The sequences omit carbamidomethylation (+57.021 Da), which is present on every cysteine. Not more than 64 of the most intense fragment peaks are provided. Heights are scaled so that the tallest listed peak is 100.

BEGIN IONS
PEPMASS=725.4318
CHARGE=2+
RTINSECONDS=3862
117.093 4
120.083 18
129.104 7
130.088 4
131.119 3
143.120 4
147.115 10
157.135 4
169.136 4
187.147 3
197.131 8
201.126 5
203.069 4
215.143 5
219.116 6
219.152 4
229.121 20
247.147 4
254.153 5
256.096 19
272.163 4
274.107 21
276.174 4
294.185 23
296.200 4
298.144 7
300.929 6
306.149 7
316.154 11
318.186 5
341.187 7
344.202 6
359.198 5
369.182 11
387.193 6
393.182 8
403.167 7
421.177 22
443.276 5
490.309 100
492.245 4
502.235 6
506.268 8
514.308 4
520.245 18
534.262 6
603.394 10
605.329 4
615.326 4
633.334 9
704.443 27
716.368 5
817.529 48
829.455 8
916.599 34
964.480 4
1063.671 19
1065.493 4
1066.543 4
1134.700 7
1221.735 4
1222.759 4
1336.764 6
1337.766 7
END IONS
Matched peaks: 147.12 y1; 294.19 y2; 490.31 y4; 603.39 y5; 704.44 y6; 817.53 y7; 916.60 y8; 1063.67 y9; 1134.70 y10; 1221.74 y11; 1336.76 y12; 229.12 b2; 316.15 b3; 387.19 b4; 534.26 b5; 633.33 b6; 129.10 y1-H2O; 130.09 y1-NH3; 276.17 y2-H2O; 298.14 b3-H2O; 369.18 b4-H2O; 615.33 b6-H2O; 829.46 b8-H2O; 201.13 a2; 359.20 a4; 506.27 a5; 169.14 int PV-CO; 187.15 int IT-CO; 197.13 int PV; 203.07 int N[Deamidated]S; 215.14 int IT; 219.12 int AF; 219.15 int FV-CO; 247.15 int FV; 256.10 int N[Deamidated]SA-H2O; 274.11 int N[Deamidated]SA; 306.15 int SAF; 318.19 int AFV; 344.20 int PVF; 421.18 int N[Deamidated]SAF; 120.08 immonium F; 1337.77 y12 13C
Assignment: IN[Deamidated]SAFVITIPVFK
Confidence in the match: 0.99
Modified residues: deamidation on N2
Elemental formula: C71H112N14O18
Calculated mass: 1448.8279 Da
Precursor error: +14.6 ppm
Organism: Carnobacterium maltaromaticum

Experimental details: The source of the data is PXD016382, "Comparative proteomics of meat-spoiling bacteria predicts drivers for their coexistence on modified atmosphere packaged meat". Recorded for this sample: material: bacterial cells; medium: meat simulation medium; time: exponential growth phase. Cleavage enzyme: trypsin. Spectra from Q Exactive HF-X, fragmentation method HCD.